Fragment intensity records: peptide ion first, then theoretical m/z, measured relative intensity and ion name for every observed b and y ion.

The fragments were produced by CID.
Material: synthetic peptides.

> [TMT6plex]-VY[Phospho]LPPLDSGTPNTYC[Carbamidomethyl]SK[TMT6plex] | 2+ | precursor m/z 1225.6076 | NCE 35
376.276 50 y_1
463.308 30 y_2
572.268 170 b_2
623.338 80 y_3
685.352 519 b_3
782.405 50 b_4
786.402 70 y_4
879.458 20 b_5
883.435 100 y_14^2
887.449 60 y_5
939.977 20 y_15^2
992.542 130 b_6
1001.492 40 y_6
1061.492 10 y_16^2
1098.545 569 y_7
1107.569 999 b_7
1194.601 320 b_8
1199.593 160 y_8
1251.622 20 b_9
1256.614 90 y_9
1343.646 849 y_10
1352.670 40 b_10
1458.673 90 y_11
1563.766 20 b_12
1571.757 30 y_12
1664.813 20 b_13
1668.810 70 y_13
1765.863 500 y_14
1827.877 20 b_14
1878.947 50 y_15
1987.907 10 b_15

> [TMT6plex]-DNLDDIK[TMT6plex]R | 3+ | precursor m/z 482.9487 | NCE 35
175.119 110 y_1
266.692 20 y_2^2
323.234 909 y_3^2
345.197 90 b_1
380.748 999 y_4^2
438.261 30 y_5^2
459.240 60 b_2
494.803 20 y_6^2
551.825 240 y_7^2
572.324 60 b_3
636.864 350 b_7^2
645.461 320 y_3
687.351 589 b_4
802.378 440 b_5
915.462 20 b_6

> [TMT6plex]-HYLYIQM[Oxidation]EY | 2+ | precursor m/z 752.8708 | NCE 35
311.124 30 y_2
367.229 50 b_1
403.724 50 b_4^2
458.159 230 y_3
460.266 40 b_5^2
524.295 250 b_6^2
530.292 90 b_2
586.218 170 y_4
597.813 529 b_7^2
643.377 390 b_3
662.334 999 b_8^2
699.302 140 y_5
806.440 430 b_4
862.365 150 y_6
919.524 889 b_5
975.449 50 y_7
1047.583 619 b_6
1138.513 30 y_8
1194.618 80 b_7

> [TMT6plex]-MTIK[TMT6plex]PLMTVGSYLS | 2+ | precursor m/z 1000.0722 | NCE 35
361.211 20 b_1
462.258 20 b_2
575.342 40 b_3
637.392 131 b_7^2
687.916 242 b_8^2
726.367 10 y_7
737.451 353 b_9^2
765.961 303 b_10^2
809.477 676 b_11^2
891.009 646 b_12^2
932.600 313 b_4
947.551 999 b_13^2
1067.544 61 y_10
1142.737 50 b_6
1273.778 91 b_7
1374.825 50 b_8
1424.802 61 y_11
1473.894 40 b_9
1530.915 20 b_10
1537.886 20 y_12
1617.947 20 b_11
1638.934 30 y_13

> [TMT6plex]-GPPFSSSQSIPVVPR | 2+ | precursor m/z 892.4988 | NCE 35
272.172 100 y_2
287.192 150 b_1
371.240 60 y_3
384.244 40 b_2
448.272 20 y_8^2
470.309 20 y_4
491.788 20 y_9^2
535.304 10 y_10^2
567.361 999 y_5
578.820 20 y_11^2
628.366 220 b_4
652.354 10 y_12^2
680.445 150 y_6
700.880 30 y_13^2
715.398 150 b_5
749.407 919 y_14^2
767.477 150 y_7
802.430 340 b_6
895.536 30 y_8
982.568 110 y_9
1017.520 150 b_8
1069.600 170 y_10
1104.552 370 b_9
1156.632 280 y_11
1217.636 639 b_10
1303.700 80 y_12
1314.689 30 b_11
1400.753 200 y_13
1413.758 130 b_12
1497.806 360 y_14
1512.826 190 b_13
1609.879 60 b_14

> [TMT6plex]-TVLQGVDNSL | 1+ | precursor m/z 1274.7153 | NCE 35
430.286 130 b_2
543.370 220 b_3
671.429 400 b_4
728.450 300 b_5
732.352 20 y_7
827.519 360 b_6
845.436 40 y_8
942.546 999 b_7
944.505 20 y_9
1056.589 360 b_8
1143.621 340 b_9

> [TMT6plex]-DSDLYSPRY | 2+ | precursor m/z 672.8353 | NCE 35
345.197 110 b_1
432.229 30 b_2
435.235 70 y_3
522.267 60 y_4
547.256 999 b_3
582.298 300 b_8^2
660.340 90 b_4
685.330 50 y_5
798.414 949 y_6
823.404 220 b_5
910.436 290 b_6
913.441 40 y_7
1000.473 170 y_8
1007.488 10 b_7

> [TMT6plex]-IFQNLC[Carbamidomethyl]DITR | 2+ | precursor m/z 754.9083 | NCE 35
276.167 50 y_2
343.254 430 b_1
389.251 739 y_3
490.323 230 b_2
504.278 80 y_4
618.381 250 b_3
664.308 110 y_5
732.424 390 b_4
777.392 90 y_6
845.508 250 b_5
891.435 220 y_7
1005.539 140 b_6
1019.494 180 y_8
1120.566 999 b_7
1166.562 869 y_9
1233.650 140 b_8
1334.698 150 b_9

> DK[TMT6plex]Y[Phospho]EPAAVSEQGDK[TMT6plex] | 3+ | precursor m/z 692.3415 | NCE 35
338.695 60 y_4^2
376.276 230 y_1
403.216 40 y_5^2
423.186 10 b_4^2
446.732 180 y_6^2
471.712 10 b_5^2
473.292 50 b_2
491.303 180 y_2
496.267 180 y_7^2
507.231 80 b_6^2
531.785 230 y_8^2
542.749 240 b_7^2
548.324 589 y_3
567.304 20 y_9^2
592.284 999 b_8^2
615.830 160 y_10^2
635.800 370 b_9^2
676.383 450 y_4
680.351 190 y_11^2
700.321 110 b_10^2
716.322 30 b_3
764.350 669 b_11^2
792.861 180 b_12^2
801.866 20 y_12^2
805.425 130 y_5
845.364 140 b_4
850.374 160 b_13^2
892.457 549 y_6
942.417 20 b_5
991.526 90 y_7
1013.454 180 b_6
1062.563 20 y_8
1084.491 110 b_7
1183.560 170 b_8
1270.592 10 b_9
1399.634 10 b_10

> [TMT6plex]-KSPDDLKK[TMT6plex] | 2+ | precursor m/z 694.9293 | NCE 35
376.276 320 y_1
443.248 60 b_6^2
472.784 90 y_6^2
542.350 60 b_3
617.455 999 y_3
657.377 100 b_4
732.482 110 y_4
772.404 979 b_5
1013.583 160 b_7
1031.593 50 y_7

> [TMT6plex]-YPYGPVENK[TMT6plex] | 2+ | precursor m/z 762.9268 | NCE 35
376.276 40 y_1
393.234 440 b_1
408.245 20 y_5^2
436.756 20 y_6^2
490.286 170 b_2
566.814 130 y_8^2
619.361 110 y_3
653.350 90 b_3
710.371 100 b_4
718.430 20 y_4
815.482 170 y_5
872.504 220 y_6
906.492 40 b_6
1035.535 140 b_7
1132.620 999 y_8
1149.578 30 b_8